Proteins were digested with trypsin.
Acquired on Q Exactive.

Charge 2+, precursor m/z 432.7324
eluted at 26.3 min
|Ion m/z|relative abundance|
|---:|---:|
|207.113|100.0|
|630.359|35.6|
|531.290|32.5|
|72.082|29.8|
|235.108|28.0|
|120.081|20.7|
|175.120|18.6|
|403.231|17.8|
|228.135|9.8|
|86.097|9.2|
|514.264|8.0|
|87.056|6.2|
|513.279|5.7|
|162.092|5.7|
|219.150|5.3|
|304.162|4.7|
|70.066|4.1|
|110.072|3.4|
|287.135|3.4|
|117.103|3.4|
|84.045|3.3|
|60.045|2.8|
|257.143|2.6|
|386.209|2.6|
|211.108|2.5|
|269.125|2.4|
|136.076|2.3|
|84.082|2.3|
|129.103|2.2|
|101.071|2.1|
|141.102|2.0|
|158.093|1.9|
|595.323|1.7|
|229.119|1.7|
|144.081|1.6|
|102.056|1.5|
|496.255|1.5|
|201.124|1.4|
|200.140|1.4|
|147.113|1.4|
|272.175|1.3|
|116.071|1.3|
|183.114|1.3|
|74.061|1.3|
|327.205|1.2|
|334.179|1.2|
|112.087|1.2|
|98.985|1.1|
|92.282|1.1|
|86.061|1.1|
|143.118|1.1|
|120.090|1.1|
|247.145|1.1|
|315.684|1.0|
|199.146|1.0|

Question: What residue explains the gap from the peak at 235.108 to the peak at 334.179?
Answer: Between the peaks lies a gap of 99.071, matching valine (V), for which the residue mass is 99.068.

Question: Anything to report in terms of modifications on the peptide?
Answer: None.

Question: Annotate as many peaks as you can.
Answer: 207.113 -> a2; 630.359 -> y5; 531.290 -> y4; 72.082 -> imm. V; 235.108 -> b2; 120.081 -> imm. F; 175.120 -> y1; 403.231 -> y3; 228.135 -> internal VQ; 514.264 -> y4-17; 513.279 -> y4-18; 219.150 -> internal FV-28; 304.162 -> y2; 287.135 -> y2-17; 84.045 -> imm. E-18; 60.045 -> a1; 257.143 -> y4-18(2+); 386.209 -> y3-17; 211.108 -> internal VE-18; 101.071 -> imm. Q; 158.093 -> y1-17; 229.119 -> internal VE; 102.056 -> imm. E; 201.124 -> internal VE-28; 200.140 -> internal VQ-28; 327.205 -> internal VQV; 334.179 -> b3; 112.087 -> imm. R-17; 247.145 -> internal FV; 315.684 -> y5(2+)

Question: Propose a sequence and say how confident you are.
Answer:
#1 SFVQVER (0.99)

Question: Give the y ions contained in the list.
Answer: y1, y2, y3, y4 and y5.

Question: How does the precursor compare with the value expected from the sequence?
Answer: Theoretical m/z = 432.7323, thus error = +0.2 ppm.

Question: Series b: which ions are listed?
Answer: b2 and b3.

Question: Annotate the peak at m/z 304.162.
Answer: The m/z 304.162 peak is y2, meaning the last 2 residues (ER), charge 1+.